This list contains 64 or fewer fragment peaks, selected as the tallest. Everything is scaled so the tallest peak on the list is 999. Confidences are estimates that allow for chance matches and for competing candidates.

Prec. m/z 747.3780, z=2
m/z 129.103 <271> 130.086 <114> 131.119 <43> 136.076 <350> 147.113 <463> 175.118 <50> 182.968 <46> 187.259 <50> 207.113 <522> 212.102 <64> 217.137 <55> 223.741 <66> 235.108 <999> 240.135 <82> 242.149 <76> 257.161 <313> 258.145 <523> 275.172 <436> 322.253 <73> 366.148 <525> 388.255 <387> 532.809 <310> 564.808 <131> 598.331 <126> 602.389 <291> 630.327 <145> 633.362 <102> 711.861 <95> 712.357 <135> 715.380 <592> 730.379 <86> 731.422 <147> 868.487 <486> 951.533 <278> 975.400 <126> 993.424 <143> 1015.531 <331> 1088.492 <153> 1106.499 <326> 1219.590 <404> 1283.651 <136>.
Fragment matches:
| m/z | ion |
|---|---|
| 129.103 | y1-H2O |
| 130.086 | y1-NH3 |
| 136.076 | imm(Y) |
| 147.113 | y1 |
| 207.113 | a2 |
| 235.108 | b2 |
| 242.149 | internal LQ |
| 257.161 | y2-H2O |
| 258.145 | y2-NH3 |
| 275.172 | y2 |
| 366.148 | b3 |
| 388.255 | y3 |
| 532.809 | y9-CH4SO++ |
| 564.808 | y9++ |
| 598.331 | y10-CH4SO++ |
| 602.389 | y5 |
| 630.327 | y10++ |
| 711.861 | y11++ |
| 712.357 | y11++ 13C |
| 715.380 | p-CH4SO++ |
| 731.422 | y6 |
| 868.487 | y7 |
| 975.400 | b8-H2O |
| 993.424 | b8 |
| 1015.531 | y8 |
| 1088.492 | b9-H2O |
| 1106.499 | b9 |
| 1219.590 | b10 |
| 1283.651 | b11-CH4SO |
Rank 1: AYMLM(ox)HETILQK - 99%
Modified residues: oxidation on M5; Molecular formula: C66H108N16O19S2; Calculated mass: 1492.7418 Da; Error: -0.2 ppm; Intensity explained: 90%; Bonds covered: 11 of 11; Neutral mass: 1492.741 Da

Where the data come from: This one is from Homo sapiens. Digestion of the proteins employed trypsin. Which fragmentation method? HCD.